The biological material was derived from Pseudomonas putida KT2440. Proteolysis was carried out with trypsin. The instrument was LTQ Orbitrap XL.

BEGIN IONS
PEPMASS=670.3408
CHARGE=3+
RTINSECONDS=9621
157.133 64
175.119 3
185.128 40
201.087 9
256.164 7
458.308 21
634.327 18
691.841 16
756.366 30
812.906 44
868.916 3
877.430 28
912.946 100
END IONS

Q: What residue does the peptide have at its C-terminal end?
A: Arginine, symbol R.

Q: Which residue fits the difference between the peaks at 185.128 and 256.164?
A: The two peaks differ by 71.036; this matches alanine (A), residue mass 71.037.

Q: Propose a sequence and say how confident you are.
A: ALAELEDNFRYNDAVIR
Estimated confidence: 99%

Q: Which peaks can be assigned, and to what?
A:
* 157.133 = a2
* 175.119 = y1
* 185.128 = b2
* 201.087 = internal AE
* 256.164 = b3
* 458.308 = y4
* 634.327 = y10++
* 691.841 = y11++
* 756.366 = y12++
* 812.906 = y13++
* 868.916 = y14-NH3++
* 877.430 = y14++
* 912.946 = y15++

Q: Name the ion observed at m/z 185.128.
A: The peak at m/z 185.128 comes from b2, that is, the first 2 residues (AL), charge 1+.

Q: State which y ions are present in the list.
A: y1, y4, y10, y11, y12, y13, y14 and y15.

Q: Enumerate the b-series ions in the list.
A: b2 and b3.